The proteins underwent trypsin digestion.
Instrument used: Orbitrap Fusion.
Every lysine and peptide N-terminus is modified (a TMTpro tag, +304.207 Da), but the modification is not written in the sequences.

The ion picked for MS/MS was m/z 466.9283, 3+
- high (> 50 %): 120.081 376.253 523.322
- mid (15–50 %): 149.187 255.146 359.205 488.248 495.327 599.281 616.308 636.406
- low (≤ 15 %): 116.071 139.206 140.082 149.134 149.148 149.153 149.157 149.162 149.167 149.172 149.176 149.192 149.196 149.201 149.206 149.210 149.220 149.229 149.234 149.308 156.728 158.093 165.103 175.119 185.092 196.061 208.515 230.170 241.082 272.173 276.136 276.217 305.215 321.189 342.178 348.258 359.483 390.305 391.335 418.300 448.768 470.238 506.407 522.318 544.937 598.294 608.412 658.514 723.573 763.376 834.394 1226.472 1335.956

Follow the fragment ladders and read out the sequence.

From precursor m/z 466.9283 and charge 3+, the neutral mass comes to 1397.763 Da.

Reading the y ions from the C-terminus, with water plus a proton (19.018) as the start:
y1 175.119: +156.101 = R
y2 272.173: +97.054 = P
y3 359.205: +87.032 = S
y4 488.248: +129.043 = E
y5 616.308: +128.060 = Q
y6 763.376: +147.068 = F
End of the y ladder to MH+: 635.39 = an unread stretch

b ions: N-terminus first, starting mass one proton (1.007):
b1 376.253: +375.246 = A with the terminal +304.21
b2 523.322: +147.069 = F
b3 636.406: +113.084 = L/I

Peptide match AFLFQESPR; calc. mass 1397.763 Da. Caveat: nothing in these steps tells L from I.

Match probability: 0.99
Marked peaks: immonium F at 120.081, b_2 at 523.322, b_1 at 376.253, b_3 at 636.406, y_2-NH3 at 255.146, y_3 at 359.205, y_5-NH3 at 599.281, y_5 at 616.308, a_2 at 495.327, y_4 at 488.248, y_1 at 175.119, y_6 at 763.376, y_2 at 272.173, a_3 at 608.412, a_1 at 348.258, y_4-H2O at 470.238, whole tag at 305.215, y_3-NH3 at 342.178, int(FQ) at 276.136, y_5-H2O at 598.294, int(SP) at 185.092, y_1-NH3 at 158.093